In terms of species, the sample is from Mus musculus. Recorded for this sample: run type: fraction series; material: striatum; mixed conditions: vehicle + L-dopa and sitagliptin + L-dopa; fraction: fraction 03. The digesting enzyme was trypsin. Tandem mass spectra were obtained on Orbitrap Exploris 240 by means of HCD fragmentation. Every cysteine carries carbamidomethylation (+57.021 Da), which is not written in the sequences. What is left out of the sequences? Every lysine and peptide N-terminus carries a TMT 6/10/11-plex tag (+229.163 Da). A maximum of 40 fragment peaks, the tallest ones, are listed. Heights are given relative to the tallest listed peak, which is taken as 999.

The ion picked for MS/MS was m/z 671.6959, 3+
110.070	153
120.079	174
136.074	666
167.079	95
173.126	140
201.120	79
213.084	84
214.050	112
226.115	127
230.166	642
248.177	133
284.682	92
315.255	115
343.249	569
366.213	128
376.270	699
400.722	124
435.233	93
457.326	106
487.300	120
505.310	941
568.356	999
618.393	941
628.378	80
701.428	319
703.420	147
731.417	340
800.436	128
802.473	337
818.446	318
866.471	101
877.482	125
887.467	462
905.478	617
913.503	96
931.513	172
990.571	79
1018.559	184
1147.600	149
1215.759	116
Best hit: LPQYSSLETM[Oxidation]LEK (0.99)
Molecular formula: C84[13C]8H151N17[15N]2O28S; Precursor error: -12.3 ppm; Matched intensity: 86%; Cleavages seen: 10 of 12; Protein match: HECT domain E3 ubiquitin protein ligase 4 (Hectd4, E9Q2E4); Organism: Mus musculus; Order taken from the database: P2-Q3, T9-M10
Ion assignments:
- 568.356: b_3
- 618.393: y_3
- 505.310: y_2
- 376.270: y_1
- 136.074: imm Y
- 230.166: tag ion
- 905.478: b_6
- 343.249: b_1
- 887.467: b_6-H2O
- 731.417: b_4
- 802.473: y_5-CH4SO
- 701.428: y_4-CH4SO
- 818.446: b_5
- 1018.559: b_7
- 931.513: y_6-CH4SO
- 1147.600: b_8
- 703.420: a_4
- 173.126: SL-CO internal
- 800.436: b_5-H2O
- 226.115: PQ internal
- 877.482: a_6
- 487.300: y_2-H2O
- 315.255: a_1
- 866.471: y_5
- 201.120: SL internal
- 990.571: a_7